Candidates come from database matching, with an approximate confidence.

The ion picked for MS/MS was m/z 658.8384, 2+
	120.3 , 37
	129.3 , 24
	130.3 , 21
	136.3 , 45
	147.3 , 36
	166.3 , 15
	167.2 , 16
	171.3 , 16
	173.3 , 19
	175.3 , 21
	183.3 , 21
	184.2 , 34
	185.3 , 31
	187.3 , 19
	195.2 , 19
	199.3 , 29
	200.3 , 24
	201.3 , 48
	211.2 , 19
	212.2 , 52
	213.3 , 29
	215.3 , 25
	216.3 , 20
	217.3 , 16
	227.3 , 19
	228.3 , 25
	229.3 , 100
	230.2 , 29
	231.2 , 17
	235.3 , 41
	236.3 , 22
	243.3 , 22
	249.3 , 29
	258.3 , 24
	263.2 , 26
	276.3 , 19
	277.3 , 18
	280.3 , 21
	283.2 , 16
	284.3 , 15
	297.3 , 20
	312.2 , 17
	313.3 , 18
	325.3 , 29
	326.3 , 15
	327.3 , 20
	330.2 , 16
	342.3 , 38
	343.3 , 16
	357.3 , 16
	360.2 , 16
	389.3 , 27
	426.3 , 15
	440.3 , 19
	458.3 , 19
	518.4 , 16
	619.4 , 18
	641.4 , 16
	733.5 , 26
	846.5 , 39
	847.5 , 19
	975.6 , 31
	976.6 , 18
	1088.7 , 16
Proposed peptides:
1. NNLELNTELEK | secure, 99%
PTMs: none; Elemental formula: C55H93N15O22; Calculated mass: 1315.6620 Da; Cleavages seen: 9 of 10; Protein's organism: Apis mellifera; Order not fixed by the main ion series: none
Labelled peaks:
147.3 y1
201.3 a2
211.2 b2-H2O
212.2 b2-NH3
229.3 b2
258.3 y2-H2O
276.3 y2
325.3 b3-NH3
342.3 b3
389.3 y3
518.4 y4
619.4 y5
733.5 y6
846.5 y7
847.5 y7 M+1
975.6 y8
976.6 y8 M+1
1088.7 y9

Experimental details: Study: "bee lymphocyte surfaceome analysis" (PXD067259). Sample source (organism): Apis mellifera. Experimental condition: material: hemocytes; extract: cell-surface tryptic shaving peptides. Protease for the digest: trypsin. Instrument used: Orbitrap Exploris 240. Fragmentation used: HCD. Fragment tolerance: 0.5 m/z.